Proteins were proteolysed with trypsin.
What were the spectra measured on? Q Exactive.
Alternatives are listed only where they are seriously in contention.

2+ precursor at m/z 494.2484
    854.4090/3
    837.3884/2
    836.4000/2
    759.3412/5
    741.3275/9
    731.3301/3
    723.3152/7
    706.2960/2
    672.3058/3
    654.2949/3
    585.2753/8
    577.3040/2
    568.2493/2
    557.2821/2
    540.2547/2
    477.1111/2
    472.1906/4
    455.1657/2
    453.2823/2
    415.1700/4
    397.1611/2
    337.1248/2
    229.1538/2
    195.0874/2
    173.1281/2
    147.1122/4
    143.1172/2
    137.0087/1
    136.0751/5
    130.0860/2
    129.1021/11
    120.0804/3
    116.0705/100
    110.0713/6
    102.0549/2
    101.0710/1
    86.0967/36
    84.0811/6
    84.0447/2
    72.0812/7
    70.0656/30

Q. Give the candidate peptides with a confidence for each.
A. YNHGLSSLP [confident]

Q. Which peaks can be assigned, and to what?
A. y1 116.0705, imm L/I 86.0967, imm P 70.0656, b7-H2O 741.3275, b5 585.2753, imm H 110.0713, imm Y 136.0751, b7 759.3412, b4 472.1906, b3 415.1700, b6-H2O 654.2949, b8-H2O 854.4090, b6 672.3058, int(HG) 195.0874, a5 557.2821, b4-NH3 455.1657, y2 229.1538, b3-H2O 397.1611, b5-NH3 568.2493